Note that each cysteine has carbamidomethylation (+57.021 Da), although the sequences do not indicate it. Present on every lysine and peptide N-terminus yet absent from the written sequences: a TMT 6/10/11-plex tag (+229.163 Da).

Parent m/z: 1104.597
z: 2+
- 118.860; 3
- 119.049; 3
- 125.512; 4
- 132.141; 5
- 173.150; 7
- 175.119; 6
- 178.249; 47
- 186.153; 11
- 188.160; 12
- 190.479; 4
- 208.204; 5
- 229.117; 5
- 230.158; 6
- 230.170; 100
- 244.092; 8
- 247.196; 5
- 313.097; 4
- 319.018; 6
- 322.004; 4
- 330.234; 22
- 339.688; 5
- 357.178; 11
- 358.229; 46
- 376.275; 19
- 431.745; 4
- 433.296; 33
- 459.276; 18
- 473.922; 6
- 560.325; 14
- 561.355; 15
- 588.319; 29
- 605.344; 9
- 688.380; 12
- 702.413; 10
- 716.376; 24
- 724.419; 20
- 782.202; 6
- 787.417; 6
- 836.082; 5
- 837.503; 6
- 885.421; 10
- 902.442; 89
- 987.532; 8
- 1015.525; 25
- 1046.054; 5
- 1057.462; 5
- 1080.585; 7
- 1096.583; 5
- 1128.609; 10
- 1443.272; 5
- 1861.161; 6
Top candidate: QTEQADLINELYQGK - 99%
PTMs: only the fixed ones
Theoretical neutral mass: 2207.1840 Da
Share of listed intensity explained: 73%
Cleavages seen: 13 of 14
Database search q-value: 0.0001
Ions assigned: 230.17 intact tag, 902.44 b6, 358.23 b1, 433.30 y2, 588.32 b3, 1015.53 b7, 716.38 b4, 330.23 a1, 724.42 y4, 376.28 y1, 459.28 b2, 561.36 y3, 560.33 a3, 688.38 a4, 357.18 INE internal, 885.42 b6-17, 1128.61 b8, 987.53 a7, 244.09 NE internal, 1080.59 y7, 787.42 b5, 837.50 y5, 229.12 DL internal

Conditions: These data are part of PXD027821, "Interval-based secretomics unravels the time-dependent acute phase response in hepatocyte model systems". Species: Homo sapiens. Experimental condition: material: secretome (cell culture supernatant). The sample was digested using trypsin. Instrument = Q Exactive.